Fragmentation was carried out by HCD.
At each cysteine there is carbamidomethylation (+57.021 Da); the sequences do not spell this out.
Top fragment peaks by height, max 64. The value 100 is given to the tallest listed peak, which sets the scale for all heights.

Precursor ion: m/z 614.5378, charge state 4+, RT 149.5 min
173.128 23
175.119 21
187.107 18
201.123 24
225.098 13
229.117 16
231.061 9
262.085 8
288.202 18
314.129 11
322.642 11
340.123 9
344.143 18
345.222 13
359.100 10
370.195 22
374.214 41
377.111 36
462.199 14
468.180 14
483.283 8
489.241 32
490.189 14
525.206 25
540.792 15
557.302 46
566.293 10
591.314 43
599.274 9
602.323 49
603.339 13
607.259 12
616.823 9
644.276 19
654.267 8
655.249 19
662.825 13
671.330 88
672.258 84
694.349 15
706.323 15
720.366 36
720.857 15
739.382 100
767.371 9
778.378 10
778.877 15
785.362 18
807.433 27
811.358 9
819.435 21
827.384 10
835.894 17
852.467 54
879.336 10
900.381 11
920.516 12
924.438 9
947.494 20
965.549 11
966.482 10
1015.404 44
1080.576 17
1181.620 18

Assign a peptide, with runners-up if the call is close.
#1 SHDQGFLDDVCTDIIHLDAQR (99%)

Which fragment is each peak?
y1 at 175.119 | internal-LD-CO at 201.123 | b2 at 225.098 | internal-LD at 229.117 | internal-DD at 231.061 | internal-CT at 262.085 | b3 at 340.123 | internal-LDD at 344.143 | internal-CTD-H2O at 359.100 | y6 2+ at 370.195 | y3 at 374.214 | internal-CTD at 377.111 | b4 at 468.180 | y8 2+ at 483.283 | y4 at 489.241 | b5 at 525.206 | y9 2+ at 540.792 | y10 2+ at 591.314 | y5 at 602.323 | b6-H2O at 654.267 | b6-NH3 at 655.249 | y11-NH3 2+ at 662.825 | y11 2+ at 671.330 | y12 2+ at 720.857 | y6 at 739.382 | y13 2+ at 778.378 | y13 2+ isotope at 778.877 | b7 at 785.362 | y14-NH3 2+ at 827.384 | y14 2+ at 835.894 | y7 at 852.467 | b8 at 900.381 | y8 at 965.549 | b9 at 1015.404 | y9 at 1080.576 | y10 at 1181.620
Likely interfering peptide: QQDLNPDLILQYDIR, charge 3, m/z 615.32; its peaks: y2 at 288.202 | y4 at 566.293 | b5 at 599.274 | y5 at 694.349 | y6 at 807.433 | b7 at 811.358 | y7 at 920.516 | b8 at 924.438